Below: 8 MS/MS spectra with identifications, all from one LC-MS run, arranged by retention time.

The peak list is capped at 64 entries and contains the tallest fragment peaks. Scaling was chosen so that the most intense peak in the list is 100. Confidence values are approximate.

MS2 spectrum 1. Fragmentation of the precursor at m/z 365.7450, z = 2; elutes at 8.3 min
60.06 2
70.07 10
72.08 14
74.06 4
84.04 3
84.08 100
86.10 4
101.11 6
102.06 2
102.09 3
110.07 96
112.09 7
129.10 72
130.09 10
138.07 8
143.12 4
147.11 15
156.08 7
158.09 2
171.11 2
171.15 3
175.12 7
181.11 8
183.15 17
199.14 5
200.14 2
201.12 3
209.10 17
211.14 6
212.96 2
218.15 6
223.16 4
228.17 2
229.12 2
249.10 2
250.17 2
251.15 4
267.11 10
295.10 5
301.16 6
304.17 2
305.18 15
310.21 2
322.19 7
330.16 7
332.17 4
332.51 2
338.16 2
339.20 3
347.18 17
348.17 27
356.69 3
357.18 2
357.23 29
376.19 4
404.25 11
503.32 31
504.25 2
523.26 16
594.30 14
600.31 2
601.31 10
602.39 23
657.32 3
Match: KVVVSAK (very high, 99%)
Molecular formula: C33H63N9O9 | Monoisotopic mass: 729.4749 Da
Ion assignments:
y1	147.11
y2	218.15
y3	305.18
y4	404.25
y5	503.32
y6	602.39
b2	228.17
y1-H2O	129.10
y1-NH3	130.09
y2-H2O	200.14
y2-NH3	201.12
b2-NH3	211.14
b3-NH3	310.21
a1	101.11
prec-NH3++	357.23
V immonium	72.08
K-NH3 immonium	84.08

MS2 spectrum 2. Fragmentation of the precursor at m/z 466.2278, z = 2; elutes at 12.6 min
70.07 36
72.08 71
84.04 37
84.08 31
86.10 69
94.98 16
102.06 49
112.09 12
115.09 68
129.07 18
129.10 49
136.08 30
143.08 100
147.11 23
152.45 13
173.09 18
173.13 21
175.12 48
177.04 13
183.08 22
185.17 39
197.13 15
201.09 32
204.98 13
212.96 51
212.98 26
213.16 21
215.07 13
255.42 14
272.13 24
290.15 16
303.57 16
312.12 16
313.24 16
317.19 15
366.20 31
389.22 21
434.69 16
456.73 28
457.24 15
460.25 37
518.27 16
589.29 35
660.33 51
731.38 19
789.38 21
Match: AAEAEAVDR (very high, 99%)
Molecular formula: C37H62N12O16 | Monoisotopic mass: 930.4407 Da
Ion assignments:
y1	175.12
y2	290.15
y3	389.22
y4	460.25
y5	589.29
y6	660.33
y7	789.38
b2	143.08
b3	272.13
a2	115.09
V immonium	72.08
E-H2O immonium	84.04
E immonium	102.06
R-NH3 immonium	112.09

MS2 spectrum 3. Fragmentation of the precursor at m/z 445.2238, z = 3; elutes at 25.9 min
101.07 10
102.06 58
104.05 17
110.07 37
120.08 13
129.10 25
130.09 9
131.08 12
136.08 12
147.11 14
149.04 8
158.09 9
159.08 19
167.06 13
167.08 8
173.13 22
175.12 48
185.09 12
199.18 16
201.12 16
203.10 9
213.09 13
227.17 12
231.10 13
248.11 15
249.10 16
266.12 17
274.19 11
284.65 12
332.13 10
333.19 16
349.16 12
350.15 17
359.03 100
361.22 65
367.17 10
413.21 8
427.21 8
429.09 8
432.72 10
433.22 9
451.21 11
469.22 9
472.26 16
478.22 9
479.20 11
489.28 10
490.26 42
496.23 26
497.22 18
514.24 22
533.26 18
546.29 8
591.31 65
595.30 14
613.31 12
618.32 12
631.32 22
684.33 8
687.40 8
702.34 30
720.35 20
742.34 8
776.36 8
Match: QHTFVETESVR at M+1 (high, 90%)
Molecular formula: C57H89N17O20 | Monoisotopic mass: 1331.6470 Da
Ion assignments:
y1	175.12
y2	274.19
y3	361.22
y4	490.26
y5	591.31
y6	720.35
b2	266.12
b3	367.17
b4	514.24
b5	613.31
b6	742.34
y1-NH3	158.09
y6-H2O	702.34
b2-H2O	248.11
b2-NH3	249.10
b3-H2O	349.16
b3-NH3	350.15
b4-H2O	496.23
b5-H2O	595.30
a1	101.07
int(ET-CO)	203.10
int(ET-H2O)	213.09
int(ET)	231.10
E immonium	102.06
H immonium	110.07
F immonium	120.08

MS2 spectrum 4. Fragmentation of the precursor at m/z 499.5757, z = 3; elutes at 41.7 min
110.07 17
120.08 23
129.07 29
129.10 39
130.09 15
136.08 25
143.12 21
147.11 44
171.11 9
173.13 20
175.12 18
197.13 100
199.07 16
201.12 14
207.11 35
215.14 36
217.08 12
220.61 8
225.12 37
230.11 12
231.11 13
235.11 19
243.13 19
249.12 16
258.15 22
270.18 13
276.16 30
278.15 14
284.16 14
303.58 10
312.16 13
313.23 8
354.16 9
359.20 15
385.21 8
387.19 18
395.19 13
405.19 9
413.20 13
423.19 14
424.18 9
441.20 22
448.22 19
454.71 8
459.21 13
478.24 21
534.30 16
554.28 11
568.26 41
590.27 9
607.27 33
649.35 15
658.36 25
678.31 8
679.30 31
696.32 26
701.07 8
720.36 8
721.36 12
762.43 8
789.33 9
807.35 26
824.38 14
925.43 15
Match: EIESLTQQYEEK (very high, 99%)
Molecular formula: C64H101N15O26 | Monoisotopic mass: 1495.7042 Da
Ion assignments:
y1	147.11
y2	276.16
y3	405.19
y4	568.26
y5	696.32
y6	824.38
y7	925.43
b2	243.13
b4	459.21
y1-H2O	129.10
y1-NH3	130.09
y2-H2O	258.15
y3-H2O	387.19
y5-H2O	678.31
y5-NH3	679.30
y6-NH3	807.35
y7-NH3++	454.71
b2-H2O	225.12
b3-H2O	354.16
b4-H2O	441.20
b5-H2O	554.28
a2	215.14
Y immonium	136.08

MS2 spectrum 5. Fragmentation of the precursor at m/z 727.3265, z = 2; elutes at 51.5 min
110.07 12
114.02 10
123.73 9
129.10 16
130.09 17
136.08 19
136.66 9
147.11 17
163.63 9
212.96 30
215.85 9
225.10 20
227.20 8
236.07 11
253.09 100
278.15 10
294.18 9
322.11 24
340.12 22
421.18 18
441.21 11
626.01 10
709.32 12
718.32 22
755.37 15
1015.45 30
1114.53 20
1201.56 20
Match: DHSVMESLNYMK (very high, 99%)
Molecular formula: C61H96N16O21S2 | Monoisotopic mass: 1452.6377 Da
Ion assignments:
y1	147.11
y2	278.15
y3	441.21
y6	755.37
y8	1015.45
y9	1114.53
y10	1201.56
b2	253.09
b3	340.12
y1-H2O	129.10
y1-NH3	130.09
b3-H2O	322.11
b4-H2O	421.18
a2	225.10
prec-H2O++	718.32
H immonium	110.07
Y immonium	136.08

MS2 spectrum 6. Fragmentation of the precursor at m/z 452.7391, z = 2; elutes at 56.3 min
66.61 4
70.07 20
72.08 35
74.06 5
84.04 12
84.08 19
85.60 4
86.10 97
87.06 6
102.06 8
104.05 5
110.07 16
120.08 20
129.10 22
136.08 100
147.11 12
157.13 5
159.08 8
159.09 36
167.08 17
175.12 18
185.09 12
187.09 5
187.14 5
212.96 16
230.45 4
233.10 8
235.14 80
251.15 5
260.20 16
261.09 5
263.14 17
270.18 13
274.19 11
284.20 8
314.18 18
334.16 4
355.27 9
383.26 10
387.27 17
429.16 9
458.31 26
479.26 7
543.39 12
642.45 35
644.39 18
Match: EMWALVR (very high, 99%)
Molecular formula: C41H65N11O10S | Monoisotopic mass: 903.4637 Da
Ion assignments:
y1	175.12
y2	274.19
y3	387.27
y4	458.31
y5	644.39
b2	261.09
y5-NH3++	314.18
b3-H2O	429.16
a1	102.06
a2	233.10
int(ALV)	284.20
V immonium	72.08
E-H2O immonium	84.04
L/I immonium	86.10
M immonium	104.05
W immonium	159.09

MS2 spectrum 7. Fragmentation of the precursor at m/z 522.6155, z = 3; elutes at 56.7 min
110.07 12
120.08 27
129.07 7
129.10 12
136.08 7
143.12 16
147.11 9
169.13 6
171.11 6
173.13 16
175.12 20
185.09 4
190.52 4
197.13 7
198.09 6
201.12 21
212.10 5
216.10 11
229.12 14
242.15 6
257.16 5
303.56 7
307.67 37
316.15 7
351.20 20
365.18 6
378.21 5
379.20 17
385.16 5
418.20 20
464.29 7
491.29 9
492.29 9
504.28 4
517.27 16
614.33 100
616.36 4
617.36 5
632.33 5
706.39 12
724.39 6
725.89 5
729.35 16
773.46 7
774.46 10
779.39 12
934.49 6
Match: QPGIISQLDPVNER (high, 90%)
Molecular formula: C67H112N20O23 | Monoisotopic mass: 1564.8209 Da
Ion assignments:
y1	175.12
y3	418.20
y4	517.27
y5	614.33
y5++	307.67
y6	729.35
y6++	365.18
b7	724.39
b4-H2O	378.21
b4-NH3	379.20
b5-H2O	491.29
b5-NH3	492.29
b7-H2O	706.39
b9-H2O	934.49
int(GI-CO)	143.12
int(PV-CO)	169.13
int(GI)	171.11
int(IS-CO)	173.13
int(PV)	197.13
int(SQ-H2O)	198.09
int(IS)	201.12
int(SQ)	216.10
int(LD)	229.12
int(QL)	242.15

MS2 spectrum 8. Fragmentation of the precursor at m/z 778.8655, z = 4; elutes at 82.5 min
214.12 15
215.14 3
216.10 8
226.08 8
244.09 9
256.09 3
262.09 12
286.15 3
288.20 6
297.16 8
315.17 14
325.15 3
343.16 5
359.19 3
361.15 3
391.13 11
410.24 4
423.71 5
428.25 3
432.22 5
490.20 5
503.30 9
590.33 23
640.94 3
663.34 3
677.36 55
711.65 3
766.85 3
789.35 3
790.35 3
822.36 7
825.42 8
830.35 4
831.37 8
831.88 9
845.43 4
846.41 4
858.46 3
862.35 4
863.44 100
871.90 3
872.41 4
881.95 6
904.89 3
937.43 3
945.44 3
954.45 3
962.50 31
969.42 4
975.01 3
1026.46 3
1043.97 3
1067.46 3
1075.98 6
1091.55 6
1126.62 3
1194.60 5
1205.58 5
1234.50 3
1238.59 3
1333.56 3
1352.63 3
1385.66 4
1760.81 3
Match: VNTLSQELHSEFM(+15.99)EVM(+15.99)NEVWSSSQIR (very high, 99%)
Molecular formula: C132H206N36O47S2 | Monoisotopic mass: 3111.4278 Da
Ion assignments:
y2	288.20
y4	503.30
y5	590.33
y6	677.36
y7	863.44
y7++	432.22
y8	962.50
y9	1091.55
y10	1205.58
y11	1352.63
b2	214.12
b3	315.17
b4	428.25
b11	1238.59
b12	1385.66
b13++	766.85
b14++	831.37
b15	1760.81
b18++	1075.98
y7-H2O	845.43
y7-NH3	846.41
y7-NH3++	423.71
b3-H2O	297.16
b4-H2O	410.24
b15-H2O++	871.90
b15-NH3++	872.41
b18-NH3++	1067.46
int(TL)	215.14
int(NT)	216.10
int(NE-H2O)	226.08
int(NE)	244.09
int(M(+15.99)N)	262.09
int(VW)	286.15
int(NEV-H2O)	325.15
int(NEV)	343.16
int(VM(+15.99)N)	361.15
int(M(+15.99)NE)	391.13
int(EVM(+15.99)N)	490.20
b14++ isotope	831.88

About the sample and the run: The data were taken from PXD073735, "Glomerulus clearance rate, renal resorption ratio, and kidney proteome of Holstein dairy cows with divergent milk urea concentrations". The sample was taken from Bos taurus. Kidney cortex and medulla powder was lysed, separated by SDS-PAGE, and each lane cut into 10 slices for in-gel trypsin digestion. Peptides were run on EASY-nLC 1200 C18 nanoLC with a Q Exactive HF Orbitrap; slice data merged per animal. Recorded for this sample: strain: German Holstein; material: kidney cortex and medulla; medium: total mixed ration, 15% crude protein. Peptides were generated by digestion with trypsin. Spectra were acquired on Q Exactive HF.